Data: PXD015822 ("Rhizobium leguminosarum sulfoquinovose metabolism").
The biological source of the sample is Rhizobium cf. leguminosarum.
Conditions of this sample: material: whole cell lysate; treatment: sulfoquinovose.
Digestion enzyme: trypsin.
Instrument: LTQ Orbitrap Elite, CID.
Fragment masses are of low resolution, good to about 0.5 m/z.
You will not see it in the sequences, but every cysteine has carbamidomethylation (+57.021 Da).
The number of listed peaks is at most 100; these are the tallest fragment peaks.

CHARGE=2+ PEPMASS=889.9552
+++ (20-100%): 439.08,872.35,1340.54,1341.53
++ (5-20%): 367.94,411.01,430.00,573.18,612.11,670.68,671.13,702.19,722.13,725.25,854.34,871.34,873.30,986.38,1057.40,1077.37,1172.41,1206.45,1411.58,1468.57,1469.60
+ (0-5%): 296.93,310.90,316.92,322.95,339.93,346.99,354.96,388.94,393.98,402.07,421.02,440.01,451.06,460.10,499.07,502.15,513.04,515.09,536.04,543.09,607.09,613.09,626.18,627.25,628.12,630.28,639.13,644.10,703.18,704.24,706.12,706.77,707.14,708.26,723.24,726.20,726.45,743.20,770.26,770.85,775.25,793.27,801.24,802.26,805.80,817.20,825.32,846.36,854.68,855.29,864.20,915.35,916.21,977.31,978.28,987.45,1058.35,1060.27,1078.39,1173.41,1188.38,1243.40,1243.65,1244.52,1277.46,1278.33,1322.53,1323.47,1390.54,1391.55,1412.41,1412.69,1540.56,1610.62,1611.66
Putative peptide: APAAGAPADAANVEALNQK (0.99)
Chemical formula: C75H123N23O27 | Theoretical neutral mass: 1777.8959 Da | Share of listed intensity explained: 67% | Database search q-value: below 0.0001 | Neutral mass: 1777.896 Da | Residues whose order the peaks leave open: N17-K19
Matched peaks:
m/z 388.94: y3
m/z 502.15: y4
m/z 573.18: y5
m/z 702.19: y6
m/z 801.24: y7
m/z 915.35: y8
m/z 986.38: y9
m/z 1057.40: y10
m/z 1172.41: y11
m/z 1243.40: y12
m/z 1340.54: y13
m/z 670.68: y13^2+
m/z 1411.58: y14
m/z 1468.57: y15
m/z 770.26: y16^2+
m/z 1610.62: y17
m/z 854.34: y18^2+
m/z 367.94: b5
m/z 439.08: b6
m/z 607.09: b8
m/z 722.13: b9
m/z 793.27: b10
m/z 864.20: b11
m/z 978.28: b12
m/z 1077.37: b13
m/z 1206.45: b14
m/z 1277.46: b15
m/z 1390.54: b16
m/z 1322.53: y13-H2O
m/z 1323.47: y13-NH3
m/z 421.02: b6-H2O
m/z 775.25: b10-H2O
m/z 1188.38: b14-H2O
m/z 411.01: a6
m/z 440.01: b6 M+1
m/z 703.18: y6 M+1
m/z 723.24: b9 M+1
m/z 802.26: y7 M+1
m/z 916.21: y8 M+1
m/z 987.45: y9 M+1
m/z 1058.35: y10 M+1
m/z 1078.39: b13 M+1
m/z 1173.41: y11 M+1
m/z 1341.53: y13 M+1
m/z 1391.55: b16 M+1
m/z 1412.41: y14 M+1
m/z 1469.60: y15 M+1
m/z 1611.66: y17 M+1